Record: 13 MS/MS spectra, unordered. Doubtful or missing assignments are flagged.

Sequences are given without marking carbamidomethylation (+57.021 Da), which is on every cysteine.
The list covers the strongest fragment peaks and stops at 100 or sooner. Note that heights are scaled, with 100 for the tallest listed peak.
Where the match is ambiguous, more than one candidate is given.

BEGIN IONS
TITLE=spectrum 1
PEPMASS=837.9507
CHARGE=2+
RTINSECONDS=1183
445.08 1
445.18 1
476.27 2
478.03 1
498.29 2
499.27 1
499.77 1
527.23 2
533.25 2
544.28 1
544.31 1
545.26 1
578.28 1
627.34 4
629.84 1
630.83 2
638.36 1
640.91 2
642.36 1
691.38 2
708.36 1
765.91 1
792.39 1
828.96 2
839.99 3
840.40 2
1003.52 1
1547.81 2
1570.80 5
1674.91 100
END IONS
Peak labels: [(476.27, "y4"), (1003.52, "y9"), (544.31, "b5"), (691.38, "b13-H2O++")]
Candidate peptides:
- KKTDAQADEIVTVEK, possible, 60%

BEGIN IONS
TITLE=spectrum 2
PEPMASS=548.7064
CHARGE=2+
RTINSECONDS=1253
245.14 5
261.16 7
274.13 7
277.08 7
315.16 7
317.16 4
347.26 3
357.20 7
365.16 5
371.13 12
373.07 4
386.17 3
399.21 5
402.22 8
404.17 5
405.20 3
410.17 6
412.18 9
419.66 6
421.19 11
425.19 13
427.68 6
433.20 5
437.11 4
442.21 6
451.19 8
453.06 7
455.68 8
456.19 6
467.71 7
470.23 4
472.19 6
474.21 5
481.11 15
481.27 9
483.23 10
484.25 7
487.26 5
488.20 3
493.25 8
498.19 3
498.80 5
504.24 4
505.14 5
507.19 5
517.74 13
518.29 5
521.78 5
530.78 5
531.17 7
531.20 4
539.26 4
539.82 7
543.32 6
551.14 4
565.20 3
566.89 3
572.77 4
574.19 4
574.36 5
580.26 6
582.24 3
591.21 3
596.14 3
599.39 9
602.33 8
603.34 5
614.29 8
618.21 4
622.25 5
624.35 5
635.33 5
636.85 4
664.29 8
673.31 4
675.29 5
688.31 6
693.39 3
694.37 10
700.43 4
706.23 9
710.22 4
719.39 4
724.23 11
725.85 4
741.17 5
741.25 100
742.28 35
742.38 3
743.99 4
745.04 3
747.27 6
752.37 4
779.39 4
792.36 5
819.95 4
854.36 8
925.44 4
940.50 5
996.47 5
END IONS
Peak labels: [(421.19, "y3"), (741.25, "y5"), (371.13, "y5++"), (724.23, "y5-NH3"), (498.19, "b4-H2O")]
Candidate peptides:
- [Gln->pyro-Glu]-QMICCCNK, likely, 70%

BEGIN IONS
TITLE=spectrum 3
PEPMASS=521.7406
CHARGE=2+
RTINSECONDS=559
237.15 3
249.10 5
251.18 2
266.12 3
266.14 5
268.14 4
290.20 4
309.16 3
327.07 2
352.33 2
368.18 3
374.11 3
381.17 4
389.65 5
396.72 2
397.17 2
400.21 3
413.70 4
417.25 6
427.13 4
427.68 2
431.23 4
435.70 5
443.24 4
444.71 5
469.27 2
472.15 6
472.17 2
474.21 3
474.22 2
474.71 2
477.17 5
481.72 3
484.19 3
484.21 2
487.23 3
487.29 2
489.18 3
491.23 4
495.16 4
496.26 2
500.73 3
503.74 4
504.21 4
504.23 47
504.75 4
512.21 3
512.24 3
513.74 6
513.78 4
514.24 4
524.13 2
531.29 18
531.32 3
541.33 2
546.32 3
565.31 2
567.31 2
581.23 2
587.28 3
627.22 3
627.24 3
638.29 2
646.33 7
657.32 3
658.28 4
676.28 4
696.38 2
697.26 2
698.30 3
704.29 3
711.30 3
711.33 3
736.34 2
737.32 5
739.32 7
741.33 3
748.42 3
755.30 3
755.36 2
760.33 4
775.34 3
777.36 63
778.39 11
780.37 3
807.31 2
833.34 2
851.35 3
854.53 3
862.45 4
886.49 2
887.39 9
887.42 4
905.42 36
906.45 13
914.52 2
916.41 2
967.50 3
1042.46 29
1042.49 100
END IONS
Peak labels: [(417.25, "y3"), (531.29, "y4"), (646.33, "y5"), (777.36, "y6"), (905.42, "y7"), (266.12, "b2"), (397.17, "b3"), (739.32, "b6"), (400.21, "y3-NH3"), (760.33, "y6-NH3"), (887.42, "y7-H2O"), (249.10, "b2-NH3"), (495.16, "b4-NH3"), (851.35, "b7-NH3"), (711.33, "a6"), (1042.49, "prec"), (474.21, "internal MDNI"), (489.18, "internal QMDN")]
Candidate peptides:
- HQMDNIER, confident, 99%

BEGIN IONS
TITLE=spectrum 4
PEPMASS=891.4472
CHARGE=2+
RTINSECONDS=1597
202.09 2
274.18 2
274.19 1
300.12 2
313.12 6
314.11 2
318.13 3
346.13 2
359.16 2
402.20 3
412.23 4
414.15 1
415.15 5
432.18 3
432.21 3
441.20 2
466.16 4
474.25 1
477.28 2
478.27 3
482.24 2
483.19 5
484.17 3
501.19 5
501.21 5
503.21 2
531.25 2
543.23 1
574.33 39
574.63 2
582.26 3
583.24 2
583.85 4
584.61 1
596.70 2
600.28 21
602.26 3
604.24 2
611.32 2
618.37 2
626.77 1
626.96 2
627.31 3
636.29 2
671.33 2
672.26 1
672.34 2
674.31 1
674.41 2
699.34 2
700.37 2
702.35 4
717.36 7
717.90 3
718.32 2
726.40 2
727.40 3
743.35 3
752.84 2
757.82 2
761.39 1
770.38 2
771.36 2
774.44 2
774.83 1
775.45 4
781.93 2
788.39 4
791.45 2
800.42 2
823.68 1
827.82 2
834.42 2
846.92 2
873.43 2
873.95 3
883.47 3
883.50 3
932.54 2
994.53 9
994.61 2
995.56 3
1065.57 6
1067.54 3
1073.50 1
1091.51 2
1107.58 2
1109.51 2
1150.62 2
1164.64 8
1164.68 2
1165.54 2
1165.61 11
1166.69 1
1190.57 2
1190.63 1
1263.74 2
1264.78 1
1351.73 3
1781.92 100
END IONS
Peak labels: [(477.28, "y4"), (574.33, "y5"), (774.44, "y7"), (994.53, "y9"), (1065.57, "y10"), (1164.64, "y11"), (726.40, "y14++"), (834.42, "y16++"), (432.18, "b4"), (788.39, "b8"), (1109.51, "b11"), (717.36, "b14++"), (717.90, "y14-NH3++"), (313.12, "b3-H2O"), (415.15, "b4-NH3"), (501.19, "b5-H2O"), (600.28, "b6-H2O"), (699.34, "b7-H2O"), (770.38, "b8-H2O"), (771.36, "b8-NH3"), (1091.51, "b11-H2O"), (1190.57, "b12-H2O"), (300.12, "internal SET-H2O"), (318.13, "internal SET")]
Candidate peptides:
- NSETSVVAGYTVPKDSK, confident, 99%

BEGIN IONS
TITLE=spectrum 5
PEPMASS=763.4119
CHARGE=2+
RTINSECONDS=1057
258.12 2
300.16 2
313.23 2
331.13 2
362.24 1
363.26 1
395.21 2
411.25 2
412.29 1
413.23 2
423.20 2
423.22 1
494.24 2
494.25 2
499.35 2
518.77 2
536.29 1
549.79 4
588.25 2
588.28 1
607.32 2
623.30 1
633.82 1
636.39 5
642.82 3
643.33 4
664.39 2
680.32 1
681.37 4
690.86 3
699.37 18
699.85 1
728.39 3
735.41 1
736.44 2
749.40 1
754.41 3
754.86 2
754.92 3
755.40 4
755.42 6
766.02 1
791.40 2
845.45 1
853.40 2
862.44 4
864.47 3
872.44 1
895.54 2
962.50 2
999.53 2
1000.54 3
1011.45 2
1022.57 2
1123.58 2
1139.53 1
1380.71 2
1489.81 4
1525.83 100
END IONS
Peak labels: [(362.24, "y3"), (791.40, "y6"), (862.44, "y7"), (549.79, "y9++"), (642.82, "y11++"), (735.41, "b7"), (423.20, "y7-NH3++"), (633.82, "y11-H2O++"), (1380.71, "y12-NH3"), (754.41, "prec-H2O++")]
Candidate peptides:
- KIADVHAWENSKK, confident, 99%

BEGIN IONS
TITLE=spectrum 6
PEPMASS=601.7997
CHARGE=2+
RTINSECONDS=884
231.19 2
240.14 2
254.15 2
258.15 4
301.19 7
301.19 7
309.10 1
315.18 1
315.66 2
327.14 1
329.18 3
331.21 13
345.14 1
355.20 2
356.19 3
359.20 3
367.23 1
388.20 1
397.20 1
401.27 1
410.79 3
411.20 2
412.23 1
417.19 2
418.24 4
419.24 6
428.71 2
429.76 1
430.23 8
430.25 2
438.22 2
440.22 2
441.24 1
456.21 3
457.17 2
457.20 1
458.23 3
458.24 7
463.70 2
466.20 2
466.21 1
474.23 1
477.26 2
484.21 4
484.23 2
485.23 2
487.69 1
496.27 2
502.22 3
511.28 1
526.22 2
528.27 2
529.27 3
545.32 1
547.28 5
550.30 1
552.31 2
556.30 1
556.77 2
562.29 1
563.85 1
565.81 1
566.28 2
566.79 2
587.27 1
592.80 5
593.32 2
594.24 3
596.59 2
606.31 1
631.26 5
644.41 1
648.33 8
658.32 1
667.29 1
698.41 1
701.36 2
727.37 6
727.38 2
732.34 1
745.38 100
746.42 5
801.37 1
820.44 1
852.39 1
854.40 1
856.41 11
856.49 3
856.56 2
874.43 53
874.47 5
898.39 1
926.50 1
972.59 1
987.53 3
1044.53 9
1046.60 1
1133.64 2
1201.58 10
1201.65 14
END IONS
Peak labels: [(331.21, "y3"), (418.24, "y4"), (547.28, "y5"), (648.33, "y6"), (745.38, "y7"), (874.43, "y8"), (987.53, "y9"), (1044.53, "y10"), (566.28, "y11++"), (329.18, "b4"), (458.23, "b5"), (529.27, "y5-H2O"), (315.66, "y6-H2O++"), (727.37, "y7-H2O"), (856.41, "y8-H2O"), (428.71, "y8-H2O++"), (440.22, "b5-H2O"), (854.40, "b9-H2O"), (430.23, "a5"), (592.80, "prec-H2O++"), (441.24, "internal IEPT"), (457.20, "internal EPTE"), (502.22, "internal PTESS"), (566.79, "y11++ 13C")]
Candidate peptides:
- ASGIEPTESSPK, confident, 99%

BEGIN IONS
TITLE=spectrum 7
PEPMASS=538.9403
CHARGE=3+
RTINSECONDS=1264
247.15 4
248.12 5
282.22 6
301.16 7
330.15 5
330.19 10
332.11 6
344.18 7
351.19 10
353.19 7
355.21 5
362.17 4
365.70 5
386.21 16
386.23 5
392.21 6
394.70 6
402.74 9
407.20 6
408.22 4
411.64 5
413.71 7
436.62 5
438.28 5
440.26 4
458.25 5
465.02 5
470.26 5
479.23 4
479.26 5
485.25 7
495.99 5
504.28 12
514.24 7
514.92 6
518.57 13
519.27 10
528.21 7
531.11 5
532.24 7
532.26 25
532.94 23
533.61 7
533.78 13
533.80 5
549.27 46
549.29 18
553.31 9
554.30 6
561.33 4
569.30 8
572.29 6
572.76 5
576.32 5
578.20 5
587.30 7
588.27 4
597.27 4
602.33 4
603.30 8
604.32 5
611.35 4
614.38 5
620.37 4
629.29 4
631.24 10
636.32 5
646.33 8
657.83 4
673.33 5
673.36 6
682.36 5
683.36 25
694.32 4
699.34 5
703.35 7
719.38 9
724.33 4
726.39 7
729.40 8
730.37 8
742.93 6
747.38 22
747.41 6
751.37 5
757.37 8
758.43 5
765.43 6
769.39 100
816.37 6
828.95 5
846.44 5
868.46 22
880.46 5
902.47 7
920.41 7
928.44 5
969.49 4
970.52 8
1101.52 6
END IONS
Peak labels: [(438.28, "y3"), (553.31, "y4"), (682.36, "y5"), (769.39, "y6"), (868.46, "y7"), (969.49, "y8"), (485.25, "y8++"), (533.78, "y9++"), (386.21, "b3"), (549.27, "b4"), (646.33, "b5"), (747.38, "b6"), (846.44, "b7"), (751.37, "y6-H2O"), (532.24, "b4-NH3"), (629.29, "b5-NH3"), (458.25, "b8-H2O++"), (719.38, "a6"), (532.94, "prec-H2O+++"), (332.11, "internal SED"), (407.20, "internal DYK")]
Candidate peptides:
- [Acetyl]-TKNYPTVSEDYKK, confident, 99%
Protein match: L-ascorbate peroxidase 1, cytosolic (APX1, Q05431) | Location: 2-14

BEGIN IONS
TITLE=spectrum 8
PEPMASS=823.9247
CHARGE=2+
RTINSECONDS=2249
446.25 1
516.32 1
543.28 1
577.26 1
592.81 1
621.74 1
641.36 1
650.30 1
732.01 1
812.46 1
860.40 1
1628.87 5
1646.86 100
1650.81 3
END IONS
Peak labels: [(446.25, "y4"), (860.40, "b7"), (543.28, "y5-H2O")]
Candidate peptides:
- EAIRTECLIDGELK, possible, 60%

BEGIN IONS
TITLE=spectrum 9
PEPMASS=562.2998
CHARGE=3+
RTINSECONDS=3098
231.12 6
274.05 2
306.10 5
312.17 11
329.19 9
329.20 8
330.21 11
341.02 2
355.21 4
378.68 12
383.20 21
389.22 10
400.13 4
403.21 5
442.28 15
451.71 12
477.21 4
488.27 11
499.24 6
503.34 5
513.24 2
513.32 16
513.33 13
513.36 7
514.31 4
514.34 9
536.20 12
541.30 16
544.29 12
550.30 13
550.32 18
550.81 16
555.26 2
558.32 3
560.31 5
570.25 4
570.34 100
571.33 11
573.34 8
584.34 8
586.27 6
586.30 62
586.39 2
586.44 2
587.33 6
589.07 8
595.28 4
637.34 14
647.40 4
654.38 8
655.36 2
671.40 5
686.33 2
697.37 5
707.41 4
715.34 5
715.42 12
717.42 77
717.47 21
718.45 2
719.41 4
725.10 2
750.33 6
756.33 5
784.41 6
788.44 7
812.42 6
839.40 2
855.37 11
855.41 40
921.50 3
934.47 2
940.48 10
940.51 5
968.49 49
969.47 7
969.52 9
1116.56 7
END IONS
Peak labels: [(329.19, "y3"), (442.28, "y4"), (513.32, "y5"), (570.34, "y6"), (717.42, "y7"), (550.30, "y11++"), (586.30, "b5"), (855.41, "b8"), (968.49, "b9"), (312.17, "y3-NH3"), (541.30, "y11-H2O++"), (383.20, "internal PGDL"), (389.22, "internal LFGA")]
Candidate peptides:
- KDWGVPGDLFGALPGR, probable, 90%

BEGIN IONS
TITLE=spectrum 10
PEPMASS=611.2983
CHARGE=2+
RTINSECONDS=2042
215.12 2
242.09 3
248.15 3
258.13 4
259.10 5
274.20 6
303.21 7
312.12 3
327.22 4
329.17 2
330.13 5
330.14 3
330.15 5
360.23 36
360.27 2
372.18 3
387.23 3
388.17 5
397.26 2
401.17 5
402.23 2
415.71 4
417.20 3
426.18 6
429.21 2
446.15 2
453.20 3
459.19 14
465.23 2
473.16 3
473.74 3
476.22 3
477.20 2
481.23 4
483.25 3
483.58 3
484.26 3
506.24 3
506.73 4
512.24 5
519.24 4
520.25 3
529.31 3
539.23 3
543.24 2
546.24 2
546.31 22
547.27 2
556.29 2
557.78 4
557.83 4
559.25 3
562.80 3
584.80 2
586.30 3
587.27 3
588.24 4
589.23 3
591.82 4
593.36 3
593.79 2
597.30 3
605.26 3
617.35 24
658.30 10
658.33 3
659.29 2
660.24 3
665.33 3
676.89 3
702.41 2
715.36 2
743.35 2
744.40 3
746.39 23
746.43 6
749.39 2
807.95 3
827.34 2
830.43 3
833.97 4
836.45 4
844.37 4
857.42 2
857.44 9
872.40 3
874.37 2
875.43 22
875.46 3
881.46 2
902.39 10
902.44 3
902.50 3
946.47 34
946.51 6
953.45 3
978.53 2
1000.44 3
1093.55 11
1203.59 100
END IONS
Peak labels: [(303.21, "y3"), (360.23, "y4"), (546.31, "y5"), (617.35, "y6"), (746.39, "y7"), (875.43, "y8"), (946.47, "y9"), (473.74, "y9++"), (1093.55, "y10"), (547.27, "y10++"), (476.22, "b4"), (605.26, "b5"), (857.42, "y8-H2O"), (429.21, "y8-H2O++"), (465.23, "y9-NH3++"), (258.13, "b2-H2O"), (329.17, "b3-H2O"), (330.15, "b3-NH3"), (459.19, "b4-NH3"), (588.24, "b5-NH3"), (658.30, "b6-H2O"), (659.29, "b6-NH3"), (844.37, "b7-H2O"), (902.39, "b8-NH3"), (1000.44, "b9-H2O"), (401.17, "internal AEEA"), (477.20, "internal FAEE")]
Candidate peptides:
- QFAEEAWGVGK, confident, 99%

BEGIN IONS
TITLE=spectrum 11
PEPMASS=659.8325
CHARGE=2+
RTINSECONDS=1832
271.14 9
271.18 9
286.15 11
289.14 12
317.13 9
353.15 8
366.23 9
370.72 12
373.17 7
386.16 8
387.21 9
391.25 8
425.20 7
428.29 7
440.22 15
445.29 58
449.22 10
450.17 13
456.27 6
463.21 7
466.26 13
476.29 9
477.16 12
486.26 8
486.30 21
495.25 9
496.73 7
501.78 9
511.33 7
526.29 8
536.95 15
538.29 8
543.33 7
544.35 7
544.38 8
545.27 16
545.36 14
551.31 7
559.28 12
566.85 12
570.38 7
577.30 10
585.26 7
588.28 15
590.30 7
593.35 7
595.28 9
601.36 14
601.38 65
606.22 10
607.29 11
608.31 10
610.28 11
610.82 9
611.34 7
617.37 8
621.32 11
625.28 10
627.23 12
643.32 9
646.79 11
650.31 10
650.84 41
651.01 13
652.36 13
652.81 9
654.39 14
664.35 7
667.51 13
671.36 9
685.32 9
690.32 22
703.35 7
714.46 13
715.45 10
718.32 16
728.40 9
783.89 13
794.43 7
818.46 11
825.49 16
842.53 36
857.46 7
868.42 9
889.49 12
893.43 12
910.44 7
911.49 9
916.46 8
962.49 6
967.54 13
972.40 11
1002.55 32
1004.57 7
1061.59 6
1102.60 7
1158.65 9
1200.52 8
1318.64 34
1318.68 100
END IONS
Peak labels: [(445.29, "y4"), (544.35, "y5"), (601.38, "y6"), (714.46, "y7"), (842.53, "y8"), (1002.55, "y9"), (501.78, "y9++"), (551.31, "y10++"), (1158.65, "y11"), (317.13, "b3"), (477.16, "b4"), (718.32, "b6"), (825.49, "y8-NH3"), (289.14, "a3"), (650.84, "prec-H2O++"), (1318.68, "prec")]
Candidate peptides:
- CGVCQIGVIGQK, probable, 90%
Protein match: OVARIAN TUMOR DOMAIN-containing deubiquitinating enzyme 2 (OTU2, Q9LPT6) | Location: 179-190

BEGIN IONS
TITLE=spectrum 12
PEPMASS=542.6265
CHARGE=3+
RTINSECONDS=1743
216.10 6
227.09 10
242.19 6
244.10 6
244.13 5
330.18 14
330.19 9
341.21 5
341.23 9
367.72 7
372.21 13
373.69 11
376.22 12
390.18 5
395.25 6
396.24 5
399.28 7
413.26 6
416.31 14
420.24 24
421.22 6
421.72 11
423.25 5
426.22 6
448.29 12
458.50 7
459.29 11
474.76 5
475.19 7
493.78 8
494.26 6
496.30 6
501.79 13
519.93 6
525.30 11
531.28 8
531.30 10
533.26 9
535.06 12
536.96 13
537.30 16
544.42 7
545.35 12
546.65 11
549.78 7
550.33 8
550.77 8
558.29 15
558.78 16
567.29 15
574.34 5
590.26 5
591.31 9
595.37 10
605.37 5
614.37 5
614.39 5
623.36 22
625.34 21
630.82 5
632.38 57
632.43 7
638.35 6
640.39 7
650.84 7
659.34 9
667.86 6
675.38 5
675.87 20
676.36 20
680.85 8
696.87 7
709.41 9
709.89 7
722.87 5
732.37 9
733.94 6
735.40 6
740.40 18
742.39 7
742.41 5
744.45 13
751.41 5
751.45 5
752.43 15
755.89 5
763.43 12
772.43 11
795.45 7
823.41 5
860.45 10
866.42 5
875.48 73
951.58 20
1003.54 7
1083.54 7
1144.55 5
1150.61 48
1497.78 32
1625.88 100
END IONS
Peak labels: [(545.35, "y4"), (632.38, "y5"), (875.48, "y7"), (1003.54, "y8"), (1150.61, "y9"), (625.34, "y10++"), (675.87, "y11++"), (1497.78, "y12"), (623.36, "b5"), (751.41, "b6"), (376.22, "b6++"), (399.28, "y3-NH3"), (614.37, "y5-H2O"), (372.21, "y6-H2O++"), (567.29, "y9-NH3++"), (740.40, "y12-H2O++"), (536.96, "prec-NH3+++"), (1625.88, "prec"), (390.18, "internal FQN"), (537.30, "prec-NH3+++ 13C")]
Candidate peptides:
- KFTVFQNESELKR, confident, 99%

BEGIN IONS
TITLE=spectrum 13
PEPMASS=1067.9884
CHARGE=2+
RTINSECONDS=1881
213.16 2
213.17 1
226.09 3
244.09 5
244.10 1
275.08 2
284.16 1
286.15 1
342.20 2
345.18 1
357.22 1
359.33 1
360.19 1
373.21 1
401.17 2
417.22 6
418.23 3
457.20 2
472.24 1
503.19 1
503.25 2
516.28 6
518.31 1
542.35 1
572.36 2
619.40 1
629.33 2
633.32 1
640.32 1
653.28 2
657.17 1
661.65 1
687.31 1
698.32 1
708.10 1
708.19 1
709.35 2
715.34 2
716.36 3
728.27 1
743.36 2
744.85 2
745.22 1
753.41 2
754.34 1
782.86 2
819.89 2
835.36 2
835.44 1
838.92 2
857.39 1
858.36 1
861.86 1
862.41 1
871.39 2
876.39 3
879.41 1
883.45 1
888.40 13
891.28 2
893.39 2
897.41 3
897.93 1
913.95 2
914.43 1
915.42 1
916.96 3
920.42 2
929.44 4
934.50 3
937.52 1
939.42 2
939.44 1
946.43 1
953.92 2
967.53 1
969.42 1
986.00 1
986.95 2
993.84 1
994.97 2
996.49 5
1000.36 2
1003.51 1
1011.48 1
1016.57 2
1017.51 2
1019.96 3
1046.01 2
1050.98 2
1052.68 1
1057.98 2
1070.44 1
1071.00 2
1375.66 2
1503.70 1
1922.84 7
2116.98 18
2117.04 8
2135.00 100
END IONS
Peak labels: [(360.19, "y3"), (417.22, "y4"), (516.28, "y5"), (1017.51, "y9"), (897.41, "y16++"), (1922.84, "y17"), (213.16, "b2"), (342.20, "b3"), (715.34, "b6"), (1375.66, "b12"), (888.40, "b16++"), (994.97, "b18++"), (244.09, "y2-NH3"), (871.39, "y8-H2O"), (698.32, "b6-NH3"), (857.39, "b7-H2O"), (858.36, "b7-NH3"), (879.41, "b16-H2O++"), (929.44, "b17-NH3++"), (2135.00, "prec")]
Candidate peptides:
- VLECNVCGSVKEDEVGVNQ, probable, 90%

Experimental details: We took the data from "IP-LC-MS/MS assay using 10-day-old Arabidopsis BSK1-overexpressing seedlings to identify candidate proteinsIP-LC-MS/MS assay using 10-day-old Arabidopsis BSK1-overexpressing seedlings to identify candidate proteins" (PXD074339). Organism(s): Arabidopsis thaliana. Recorded for this sample: material: seedlings; time: 10 days; extract: anti-GFP immunoprecipitation. Proteolytic enzyme: trypsin. Run on timsTOF Pro, fragmented with CID.